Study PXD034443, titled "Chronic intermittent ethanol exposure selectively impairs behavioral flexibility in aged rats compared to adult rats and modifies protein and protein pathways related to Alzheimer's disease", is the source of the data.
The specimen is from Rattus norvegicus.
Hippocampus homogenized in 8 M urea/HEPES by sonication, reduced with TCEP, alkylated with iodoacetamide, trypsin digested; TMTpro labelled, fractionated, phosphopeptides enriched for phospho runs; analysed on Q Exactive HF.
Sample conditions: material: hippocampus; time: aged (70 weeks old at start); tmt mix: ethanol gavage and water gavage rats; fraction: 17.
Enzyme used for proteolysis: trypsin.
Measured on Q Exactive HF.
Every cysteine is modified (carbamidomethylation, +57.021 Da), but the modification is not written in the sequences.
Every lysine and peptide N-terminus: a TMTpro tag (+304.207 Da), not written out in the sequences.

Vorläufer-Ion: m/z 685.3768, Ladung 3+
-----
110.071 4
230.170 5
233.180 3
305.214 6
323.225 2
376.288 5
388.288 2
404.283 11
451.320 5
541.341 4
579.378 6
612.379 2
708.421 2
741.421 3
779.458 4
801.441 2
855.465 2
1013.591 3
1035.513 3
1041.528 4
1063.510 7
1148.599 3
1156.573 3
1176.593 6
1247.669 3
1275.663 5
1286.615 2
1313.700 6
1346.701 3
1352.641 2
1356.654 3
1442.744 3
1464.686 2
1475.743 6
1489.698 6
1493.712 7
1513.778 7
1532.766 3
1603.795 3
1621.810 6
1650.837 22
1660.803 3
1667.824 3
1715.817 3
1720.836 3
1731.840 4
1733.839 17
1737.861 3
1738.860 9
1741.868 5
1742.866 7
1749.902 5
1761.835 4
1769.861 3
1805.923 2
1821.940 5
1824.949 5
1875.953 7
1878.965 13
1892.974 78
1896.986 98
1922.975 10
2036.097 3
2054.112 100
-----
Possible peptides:
- VHAENGELVAEGAK and a sodium ion in place of a proton (+21.982 Da), position not fixed by the fragments - 90%
Taxon: Rattus norvegicus
Fragment assignments: 451.320 y(1), 579.378 y(3), 708.421 y(4), 779.458 y(5), 1313.700 y(10), 1442.744 y(11), 1513.778 y(12), 1650.837 y(13), 404.283 b(1), 541.341 b(2), 612.379 b(3), 741.421 b(4), 855.465 b(5), 1063.510 b(7), 1176.593 b(8), 1275.663 b(9), 1346.701 b(10), 1475.743 b(11), 1532.766 b(12), 1603.795 b(13), 376.288 a(1), 1035.513 a(7), 1148.599 a(8), 1247.669 a(9), 2054.112 p, 110.071 imm. H, 305.214 whole tag